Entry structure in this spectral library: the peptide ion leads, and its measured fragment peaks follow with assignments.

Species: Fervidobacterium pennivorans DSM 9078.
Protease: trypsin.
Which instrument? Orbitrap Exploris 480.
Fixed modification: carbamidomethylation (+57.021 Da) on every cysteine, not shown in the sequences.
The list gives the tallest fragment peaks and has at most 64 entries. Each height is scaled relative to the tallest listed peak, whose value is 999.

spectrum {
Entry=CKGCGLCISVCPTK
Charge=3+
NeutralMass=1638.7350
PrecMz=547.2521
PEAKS
120.081,279
129.102,999 = y1-H2O
130.086,98 = y1-NH3
133.043,949 = a1
136.076,187
143.118,110 = int GL-CO
147.113,245 = y1
157.097,188
159.113,106
171.113,87 = int GL
171.149,84
173.129,105 = int IS-CO
175.119,76
201.124,64 = int IS
209.092,72
211.144,63
226.119,199
226.553,152
235.144,118
244.131,166
246.127,242 = int LC-CO
248.160,112 = y2
256.166,189
274.123,74 = int LC
282.107,62 = b5^2+
289.133,72 = b2
324.651,343
327.203,61 = y3-H2O
345.213,723 = y3
347.146,61
357.212,86
359.134,69
388.163,71 = int GCGL
404.667,93
419.707,64
469.237,83
487.230,80 = y4-H2O
488.216,83 = y4-NH3
505.244,409 = y4
506.262,70
537.277,65
563.206,293 = b5
588.310,144
604.313,165 = y5
648.294,73 = a6
658.280,70 = b6-H2O
659.265,75 = b6-NH3
675.326,84
676.290,364 = b6
688.399,74
691.343,932 = y6
693.342,102
735.378,414
739.327,245
745.308,128
774.405,69
804.427,430 = y7
833.424,109
836.321,186 = b7
838.398,192
848.464,254
873.461,62
937.470,79
964.458,248 = y8
}
Posterior probability: 99%

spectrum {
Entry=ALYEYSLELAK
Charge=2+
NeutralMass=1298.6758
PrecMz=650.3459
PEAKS
120.081,154
129.066,283
129.102,235 = y1-H2O
130.066,102
132.081,133
133.042,44
136.076,999 = immonium Y
147.113,77 = y1
157.133,460 = a2
159.092,117
166.053,45
175.119,189
183.112,46
183.149,53
185.128,186 = b2
185.164,39
186.124,78
187.087,146
201.123,94 = y2-NH3
215.139,47
218.150,55 = y2
226.553,452
229.156,58
243.135,63
245.076,49
249.160,56
251.103,44
260.139,442
262.150,57
265.118,187
272.070,49
276.101,33
288.134,201
293.112,154
302.113,55
330.167,50 = int SLE
331.234,67 = y3
344.145,53
348.195,38 = b3
359.027,46
403.164,91
408.188,46
425.217,97
426.215,34
443.257,33
460.283,38
537.223,35
554.258,105
573.358,34 = y5
660.392,115 = y6
667.344,210
669.337,36
766.411,129
823.457,294 = y7
839.382,89
883.449,55
895.453,182
897.438,51
918.475,40
919.475,41
952.497,235 = y8
992.459,41
1010.478,548
1115.561,168 = y9
}
Posterior probability: 99%